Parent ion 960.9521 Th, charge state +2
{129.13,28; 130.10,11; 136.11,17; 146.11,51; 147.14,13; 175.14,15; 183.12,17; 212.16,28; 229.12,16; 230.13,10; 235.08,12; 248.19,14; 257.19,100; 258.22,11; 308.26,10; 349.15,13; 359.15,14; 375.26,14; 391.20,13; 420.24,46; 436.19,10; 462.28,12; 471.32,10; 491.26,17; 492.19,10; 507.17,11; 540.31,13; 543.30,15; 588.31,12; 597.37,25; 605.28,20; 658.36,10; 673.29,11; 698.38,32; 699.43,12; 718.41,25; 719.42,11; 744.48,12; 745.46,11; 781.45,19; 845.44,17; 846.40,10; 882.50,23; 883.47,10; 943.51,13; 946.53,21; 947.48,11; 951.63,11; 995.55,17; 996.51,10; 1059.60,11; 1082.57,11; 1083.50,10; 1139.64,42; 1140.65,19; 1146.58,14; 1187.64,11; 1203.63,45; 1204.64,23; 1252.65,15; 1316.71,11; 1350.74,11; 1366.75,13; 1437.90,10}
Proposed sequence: [+57.0215]-AQYANLGSLTM[+15.9949]TGYETK, 90%
Formula: C82H129N21O30S; Precursor error: -2.0 ppm; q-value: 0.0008; Order not shown by the fragments: Y14-E15
Fragment ions: 147.14 (y1) | 248.19 (y2) | 540.31 (y4) | 597.37 (y5) | 698.38 (y6) | 845.44 (y7) | 946.53 (y8) | 1059.60 (y9) | 1146.58 (y10) | 1203.63 (y11) | 1316.71 (y12) | 129.13 (b1) | 257.19 (b2) | 420.24 (b3) | 491.26 (b4) | 605.28 (b5) | 718.41 (b6) | 588.31 (b5-NH3) | 229.12 (a2) | 136.11 (Imm-Y) | 699.43 (y6 M+1) | 719.42 (b6 M+1) | 846.40 (y7 M+1) | 947.48 (y8 M+1) | 1204.64 (y11 M+1)

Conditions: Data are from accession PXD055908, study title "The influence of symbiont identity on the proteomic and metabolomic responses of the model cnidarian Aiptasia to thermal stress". Sample: Exaiptasia diaphana. Recorded for this sample: material: host tissue fraction (symbionts removed). Proteolytic enzyme: trypsin. The fragmentation method was HCD, and the measurements were made on Orbitrap Fusion Lumos. Low-resolution MS/MS; allow 0.5 m/z on fragment masses.